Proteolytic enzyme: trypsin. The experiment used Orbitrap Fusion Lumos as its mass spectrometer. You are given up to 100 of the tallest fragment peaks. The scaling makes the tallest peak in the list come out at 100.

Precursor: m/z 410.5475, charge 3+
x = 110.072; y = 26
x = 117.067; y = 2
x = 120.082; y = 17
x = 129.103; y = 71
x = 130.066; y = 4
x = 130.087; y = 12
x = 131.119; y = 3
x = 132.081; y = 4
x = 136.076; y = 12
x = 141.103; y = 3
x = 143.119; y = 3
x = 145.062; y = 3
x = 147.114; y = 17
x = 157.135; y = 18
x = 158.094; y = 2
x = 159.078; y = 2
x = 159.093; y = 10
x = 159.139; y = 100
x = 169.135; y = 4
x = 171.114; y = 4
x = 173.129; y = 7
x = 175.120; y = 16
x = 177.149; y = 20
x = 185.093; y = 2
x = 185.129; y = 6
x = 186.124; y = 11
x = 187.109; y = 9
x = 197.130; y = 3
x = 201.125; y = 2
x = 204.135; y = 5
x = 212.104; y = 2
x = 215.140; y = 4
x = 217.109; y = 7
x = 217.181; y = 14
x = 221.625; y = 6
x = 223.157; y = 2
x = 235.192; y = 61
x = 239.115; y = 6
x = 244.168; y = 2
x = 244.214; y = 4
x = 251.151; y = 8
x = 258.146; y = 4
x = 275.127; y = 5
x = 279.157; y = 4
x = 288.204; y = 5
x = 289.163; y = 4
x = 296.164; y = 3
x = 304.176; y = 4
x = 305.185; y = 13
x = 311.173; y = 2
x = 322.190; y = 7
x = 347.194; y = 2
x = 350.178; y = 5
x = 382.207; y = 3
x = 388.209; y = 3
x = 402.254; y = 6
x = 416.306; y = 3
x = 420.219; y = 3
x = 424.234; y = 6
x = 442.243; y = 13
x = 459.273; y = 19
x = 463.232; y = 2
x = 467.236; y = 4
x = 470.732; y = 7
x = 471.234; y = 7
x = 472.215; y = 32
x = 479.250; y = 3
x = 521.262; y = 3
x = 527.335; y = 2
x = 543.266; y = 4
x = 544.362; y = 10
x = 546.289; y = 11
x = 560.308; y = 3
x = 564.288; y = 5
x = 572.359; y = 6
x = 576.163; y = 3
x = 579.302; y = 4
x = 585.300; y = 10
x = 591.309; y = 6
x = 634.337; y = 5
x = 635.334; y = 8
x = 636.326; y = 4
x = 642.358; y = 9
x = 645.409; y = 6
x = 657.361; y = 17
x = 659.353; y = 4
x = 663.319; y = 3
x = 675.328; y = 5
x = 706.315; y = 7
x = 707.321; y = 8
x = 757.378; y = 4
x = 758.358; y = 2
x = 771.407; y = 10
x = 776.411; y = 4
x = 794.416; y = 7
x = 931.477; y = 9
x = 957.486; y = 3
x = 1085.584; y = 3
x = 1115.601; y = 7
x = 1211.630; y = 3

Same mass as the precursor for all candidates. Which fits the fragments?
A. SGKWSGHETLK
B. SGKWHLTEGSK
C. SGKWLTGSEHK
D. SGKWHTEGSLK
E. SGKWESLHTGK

The answer is E.

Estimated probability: 99%
Fragment assignments: 129.103 y1-H2O, 110.072 Imm-H, 147.114 y1, 305.185 y3, 442.243 y4, 130.087 y1-NH3, 186.124 y2-H2O, 159.093 Imm-W, 771.407 y7, 642.358 y6, 187.109 y2-NH3, 471.234 y8-NH3²⁺ isotope, 470.732 y8-NH3²⁺, 424.234 y4-H2O, 221.625 y4²⁺, 204.135 y2, 479.250 y8²⁺, 145.062 b2, 957.486 y8, 1085.584 y9, 463.232 b8²⁺, 117.067 a2